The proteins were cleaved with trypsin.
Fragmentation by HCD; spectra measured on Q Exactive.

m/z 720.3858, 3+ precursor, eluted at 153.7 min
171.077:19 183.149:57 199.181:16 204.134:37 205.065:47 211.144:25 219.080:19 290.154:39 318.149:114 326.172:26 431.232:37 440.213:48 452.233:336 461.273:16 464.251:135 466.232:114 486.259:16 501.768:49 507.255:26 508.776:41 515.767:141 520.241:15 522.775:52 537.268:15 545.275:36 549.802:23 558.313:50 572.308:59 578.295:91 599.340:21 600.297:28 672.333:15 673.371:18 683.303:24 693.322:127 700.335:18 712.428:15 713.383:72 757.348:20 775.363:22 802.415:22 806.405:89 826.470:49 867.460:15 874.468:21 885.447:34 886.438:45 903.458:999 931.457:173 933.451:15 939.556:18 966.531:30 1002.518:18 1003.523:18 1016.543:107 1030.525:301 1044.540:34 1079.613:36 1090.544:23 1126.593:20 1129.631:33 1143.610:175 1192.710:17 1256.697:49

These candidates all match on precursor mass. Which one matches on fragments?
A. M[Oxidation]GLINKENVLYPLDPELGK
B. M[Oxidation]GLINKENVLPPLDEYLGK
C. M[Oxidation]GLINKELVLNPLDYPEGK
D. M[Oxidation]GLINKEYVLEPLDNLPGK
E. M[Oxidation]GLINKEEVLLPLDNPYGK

Candidate E: M[Oxidation]GLINKEEVLLPLDNPYGK. The b and y ion matches total 7 for A, 7 for B, 7 for C, 7 for D and 23 for E.

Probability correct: 99%
Labelled peaks: {"183.149": "int. LP-CO", "204.134": "y2", "205.065": "b2", "211.144": "int. LP", "290.154": "a3", "318.149": "b3", "326.172": "int. PLD", "431.232": "b4", "440.213": "int. PLDN", "452.233": "y8 2+", "464.251": "y4", "466.232": "b8 2+", "486.259": "int. KEEV", "507.255": "b9-NH3 2+", "508.776": "y9 2+", "515.767": "b9 2+", "537.268": "int. PLDNP", "545.275": "b5", "572.308": "b10 2+", "578.295": "y5", "673.371": "b6", "693.322": "y6", "700.335": "int. PLDNPY", "802.415": "b7", "806.405": "y7", "867.460": "b8-CH4SO", "885.447": "y8-H2O", "886.438": "y8-NH3", "903.458": "y8", "931.457": "b8", "966.531": "b9-CH4SO", "1016.543": "y9", "1030.525": "b9", "1079.613": "b10-CH4SO", "1126.593": "b10-NH3", "1129.631": "y10", "1143.610": "b10", "1256.697": "b11"}